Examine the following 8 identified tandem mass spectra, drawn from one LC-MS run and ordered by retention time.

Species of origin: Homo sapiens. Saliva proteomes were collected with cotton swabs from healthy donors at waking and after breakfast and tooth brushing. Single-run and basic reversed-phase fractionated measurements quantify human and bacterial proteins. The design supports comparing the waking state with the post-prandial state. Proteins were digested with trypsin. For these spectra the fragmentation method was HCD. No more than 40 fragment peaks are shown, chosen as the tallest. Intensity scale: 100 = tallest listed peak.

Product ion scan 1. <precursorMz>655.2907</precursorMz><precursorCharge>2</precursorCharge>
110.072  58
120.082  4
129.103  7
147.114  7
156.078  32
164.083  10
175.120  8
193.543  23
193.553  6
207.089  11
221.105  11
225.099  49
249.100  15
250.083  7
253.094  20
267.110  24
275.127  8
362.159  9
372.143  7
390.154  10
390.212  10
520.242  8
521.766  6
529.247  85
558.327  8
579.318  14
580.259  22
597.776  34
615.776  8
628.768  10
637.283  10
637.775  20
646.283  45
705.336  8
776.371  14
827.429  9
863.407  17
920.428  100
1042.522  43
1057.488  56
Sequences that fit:
  N[Deamidated]HHGSAWEQSR - 99%
Modified residues: deamidation on N1
Bonds covered: 8 of 10
Organism: Homo sapiens
Peak labels: imm(H) 110.072, y1 175.120, a2 225.099, b2 253.094, int(HH) 275.127, a3 362.159, b3-H2O 372.143, b3 390.154, y3 390.212, y9-H2O++ 520.242, y9++ 529.247, y10++ 597.776, precursor-H2O++ 646.283, y5 705.336, y6 776.371, y7 863.407, y8 920.428, y9 1057.488

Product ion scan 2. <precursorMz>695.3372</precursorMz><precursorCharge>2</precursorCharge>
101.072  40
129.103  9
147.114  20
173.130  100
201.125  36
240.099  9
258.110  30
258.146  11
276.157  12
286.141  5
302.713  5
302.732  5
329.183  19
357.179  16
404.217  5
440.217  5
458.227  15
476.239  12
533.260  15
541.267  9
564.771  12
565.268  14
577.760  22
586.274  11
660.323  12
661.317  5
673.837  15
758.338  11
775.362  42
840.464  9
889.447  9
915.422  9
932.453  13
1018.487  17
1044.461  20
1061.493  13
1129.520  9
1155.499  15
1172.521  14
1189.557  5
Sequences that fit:
  SLQER[Deamidated]NQEQEK - 99%
Modified residues: citrullination on R5
Bonds covered: 9 of 10
Peak labels: imm(Q) 101.072, y1-H2O 129.103, y1 147.114, a2 173.130, b2 201.125, int(QE-H2O) 240.099, int(QE) 258.110, y2-H2O 258.146, y2 276.157, b3 329.183, y3 404.217, b4-H2O 440.217, b4 458.227, y4 533.260, y9-H2O++ 586.274, y5 661.317, y6-NH3 758.338, y6 775.362, y7-NH3 915.422, y7 932.453, y8-NH3 1044.461, y8 1061.493, y9-NH3 1172.521, y9 1189.557

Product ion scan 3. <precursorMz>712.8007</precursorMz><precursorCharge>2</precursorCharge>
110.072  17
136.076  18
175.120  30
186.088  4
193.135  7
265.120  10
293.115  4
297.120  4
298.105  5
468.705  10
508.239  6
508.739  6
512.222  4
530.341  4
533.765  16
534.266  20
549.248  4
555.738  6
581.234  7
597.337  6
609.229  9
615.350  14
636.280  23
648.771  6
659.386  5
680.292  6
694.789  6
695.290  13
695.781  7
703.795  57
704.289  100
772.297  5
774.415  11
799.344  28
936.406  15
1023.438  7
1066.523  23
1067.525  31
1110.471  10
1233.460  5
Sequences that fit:
  QGQ[Deamidated]SSHYSQMDR - 99%
Modified residues: deamidation on Q3
Bonds covered: 9 of 11
Organism: Homo sapiens
Peak labels: imm(H) 110.072, imm(Y) 136.076, y1 175.120, b2 186.088, b3-H2O 297.120, b3-NH3 298.105, y7++ 468.705, y8++ 512.222, y4 549.248, y9++ 555.738, b6-NH3 609.229, y5 636.280, y11++ 648.771, precursor-H2O++ 703.795, precursor-NH3++ 704.289, b7-NH3 772.297, y6 799.344, y7 936.406, y8 1023.438, y9 1110.471, b11-NH3 1233.460

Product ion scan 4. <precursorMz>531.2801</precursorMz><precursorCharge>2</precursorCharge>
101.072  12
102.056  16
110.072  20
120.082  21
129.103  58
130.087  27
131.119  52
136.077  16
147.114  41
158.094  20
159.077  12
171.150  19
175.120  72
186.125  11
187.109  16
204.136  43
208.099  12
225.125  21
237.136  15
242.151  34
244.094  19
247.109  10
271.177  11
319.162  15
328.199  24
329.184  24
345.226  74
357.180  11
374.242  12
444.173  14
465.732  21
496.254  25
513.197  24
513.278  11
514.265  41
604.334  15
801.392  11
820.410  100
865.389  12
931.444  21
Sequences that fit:
  LQSQ[Deamidated]TENLK - 99%
Modified residues: deamidation on Q4
Bonds covered: 5 of 8
Organism: Homo sapiens
Peak labels: imm(Q) 101.072, imm(E) 102.056, y1-H2O 129.103, y1-NH3 130.087, y1 147.114, b2-NH3 225.125, b2 242.151, b3 329.184, int(ENL) 357.180, y3 374.242, y8-H2O++ 465.732, y5 604.334, y7 820.410, y8-NH3 931.444

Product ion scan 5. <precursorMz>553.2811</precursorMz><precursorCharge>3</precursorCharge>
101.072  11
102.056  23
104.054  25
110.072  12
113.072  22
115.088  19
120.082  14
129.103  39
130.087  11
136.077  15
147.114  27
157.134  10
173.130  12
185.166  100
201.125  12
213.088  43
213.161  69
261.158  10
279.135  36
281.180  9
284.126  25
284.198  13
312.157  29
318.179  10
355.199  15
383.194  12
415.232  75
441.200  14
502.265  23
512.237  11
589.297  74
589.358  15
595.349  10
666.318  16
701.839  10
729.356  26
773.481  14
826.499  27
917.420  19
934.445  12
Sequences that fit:
  LVAPDVEGMR[Deamidated]SSPGNK - 99%
Modified residues: citrullination on R10
Bonds covered: 10 of 15
Organism: Homo sapiens
Peak labels: imm(E) 102.056, imm(M) 104.054, y1-H2O 129.103, y1-NH3 130.087, y1 147.114, a2 185.166, int(PD) 213.088, b2 213.161, y2 261.158, int(APD) 284.126, b3 284.198, int(PDV) 312.157, y3 318.179, int(VAPD) 383.194, y4 415.232, int(PDVE) 441.200, y5 502.265, y6 589.297, b6 595.349, y7-NH3 729.356, y9-NH3 917.420, y9 934.445

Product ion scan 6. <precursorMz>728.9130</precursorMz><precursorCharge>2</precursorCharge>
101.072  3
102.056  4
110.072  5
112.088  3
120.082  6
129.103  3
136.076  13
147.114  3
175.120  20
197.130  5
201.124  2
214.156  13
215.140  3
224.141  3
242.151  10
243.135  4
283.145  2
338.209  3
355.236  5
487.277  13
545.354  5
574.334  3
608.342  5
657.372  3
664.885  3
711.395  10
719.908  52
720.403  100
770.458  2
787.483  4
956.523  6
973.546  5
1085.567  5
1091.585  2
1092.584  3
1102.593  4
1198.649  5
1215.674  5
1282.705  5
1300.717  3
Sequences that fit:
  QLLEGELETLRR - 99%
Modified residues: none
Bonds covered: 7 of 11
Organism: Homo sapiens
Peak labels: a1 101.072, imm(E) 102.056, imm(R-NH3) 112.088, y1 175.120, int(TL-H2O) 197.130, a2 214.156, int(TL) 215.140, b2-H2O 224.141, b2 242.151, int(LE) 243.135, b3-NH3 338.209, b3 355.236, y8++ 487.277, y4 545.354, y10++ 608.342, y5-NH3 657.372, y11++ 664.885, precursor-H2O++ 719.908, precursor-NH3++ 720.403, y6-NH3 770.458, y6 787.483, y8-NH3 956.523, y8 973.546, y9-NH3 1085.567, y9 1102.593, y10-NH3 1198.649, y10 1215.674, b11 1282.705

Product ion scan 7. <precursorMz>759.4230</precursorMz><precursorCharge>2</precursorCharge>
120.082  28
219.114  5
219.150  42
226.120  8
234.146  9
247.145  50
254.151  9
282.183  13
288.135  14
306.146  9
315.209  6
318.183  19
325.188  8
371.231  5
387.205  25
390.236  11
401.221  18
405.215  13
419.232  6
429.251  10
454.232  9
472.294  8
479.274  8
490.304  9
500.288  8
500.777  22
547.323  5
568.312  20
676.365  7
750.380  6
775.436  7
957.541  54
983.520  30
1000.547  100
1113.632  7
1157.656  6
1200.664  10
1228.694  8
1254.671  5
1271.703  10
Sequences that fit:
  VFASLPQVER[Deamidated]GVSK - 99%
Modified residues: citrullination on R10
Bonds covered: 9 of 13
Organism: Homo sapiens
Peak labels: imm(F) 120.082, int(FA) 219.114, a2 219.150, int(PQ) 226.120, y2 234.146, b2 247.145, int(FAS-H2O) 288.135, int(FAS) 306.146, b3 318.183, int(PQV) 325.188, b4-H2O 387.205, y4 390.236, b4 405.215, int(FASL) 419.232, int(PQVE) 454.232, b5-H2O 500.288, y9++ 500.777, y5 547.323, y6 676.365, y7 775.436, y9-NH3 983.520, y9 1000.547, y10 1113.632, y11 1200.664, y12-NH3 1254.671, y12 1271.703

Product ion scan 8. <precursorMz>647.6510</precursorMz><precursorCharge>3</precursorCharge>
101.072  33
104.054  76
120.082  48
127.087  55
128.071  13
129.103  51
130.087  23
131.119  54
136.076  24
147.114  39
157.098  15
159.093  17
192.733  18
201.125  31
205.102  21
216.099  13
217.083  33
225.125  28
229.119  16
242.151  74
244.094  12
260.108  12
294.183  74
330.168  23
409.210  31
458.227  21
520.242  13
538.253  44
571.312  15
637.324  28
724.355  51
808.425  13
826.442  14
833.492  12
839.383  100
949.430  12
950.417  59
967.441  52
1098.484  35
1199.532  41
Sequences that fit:
  LQSELK[Carbamyl]TMQDSVEDFK - 90%
  [Carbamyl]-LQSELKTMQDSVEDFK - 5%
Localization is not certain.
Modified residues: carbamylation on K6
Bonds covered: 13 of 15
Organism: Homo sapiens
Peak labels under the best match: imm(Q) 101.072, imm(M) 104.054, imm(F) 120.082, y1-H2O 129.103, y1-NH3 130.087, y1 147.114, int(VE-CO) 201.125, int(QS) 216.099, int(SE) 217.083, b2-NH3 225.125, int(VE) 229.119, b2 242.151, int(QD) 244.094, int(MQ) 260.108, y2 294.183, int(SEL) 330.168, y3 409.210, b4 458.227, y4-H2O 520.242, y4 538.253, b5 571.312, y5 637.324, y6 724.355, b7-NH3 826.442, y7 839.383, y8-H2O 949.430, y8-NH3 950.417, y8 967.441, y9 1098.484, y10 1199.532